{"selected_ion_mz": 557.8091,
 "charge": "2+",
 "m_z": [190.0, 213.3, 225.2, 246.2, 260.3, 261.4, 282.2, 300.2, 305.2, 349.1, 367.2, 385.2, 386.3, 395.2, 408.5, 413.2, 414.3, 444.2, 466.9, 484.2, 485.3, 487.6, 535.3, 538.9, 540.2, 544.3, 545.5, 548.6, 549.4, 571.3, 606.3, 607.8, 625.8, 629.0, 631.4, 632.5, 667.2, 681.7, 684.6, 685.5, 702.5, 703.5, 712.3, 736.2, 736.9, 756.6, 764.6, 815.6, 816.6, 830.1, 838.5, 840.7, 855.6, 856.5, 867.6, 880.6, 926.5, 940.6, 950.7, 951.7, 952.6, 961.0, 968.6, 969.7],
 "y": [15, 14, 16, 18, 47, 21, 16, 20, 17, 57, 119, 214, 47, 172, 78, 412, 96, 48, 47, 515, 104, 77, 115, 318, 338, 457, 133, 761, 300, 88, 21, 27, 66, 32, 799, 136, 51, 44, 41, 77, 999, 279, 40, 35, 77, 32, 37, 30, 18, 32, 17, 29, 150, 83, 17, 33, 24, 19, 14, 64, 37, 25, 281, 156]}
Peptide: (-17.03)-QTSIASGNLIK
Certainty: 0.99
Molecular formula: C48H83N13O17 | Calculated mass: 1113.6030 Da | Error: +0.6 ppm | Explained intensity: 72% | Cleavages seen: 6 of 10 | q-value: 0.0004 | Order not fixed by the main ion series: Q1-S3, G7-L9
Ion assignments:
y2	260.3
a4	385.2
b4-H2O	395.2
y8^2+	408.5
b4	413.2
b4 M+1	414.3
b5	484.2
b5 M+1	485.3
y5	544.3
y5 M+1	545.5
prec-H2O^2+	548.6
b6	571.3
y6	631.4
y6 M+1	632.5
y7-NH3	685.5
y7	702.5
y7 M+1	703.5
y8	815.6
y8 M+1	816.6
b9	855.6
b9 M+1	856.5
b10	968.6
b10 M+1	969.7

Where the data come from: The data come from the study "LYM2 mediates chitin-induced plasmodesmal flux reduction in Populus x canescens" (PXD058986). The sample is from Populus tremula x Populus alba. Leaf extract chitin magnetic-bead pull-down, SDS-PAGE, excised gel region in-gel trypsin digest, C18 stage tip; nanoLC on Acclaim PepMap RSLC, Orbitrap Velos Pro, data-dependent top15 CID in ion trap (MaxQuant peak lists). Protease used: trypsin. Tandem mass spectra were obtained on LTQ Orbitrap Velos. The fragment scans are low resolution (about ±0.5 m/z).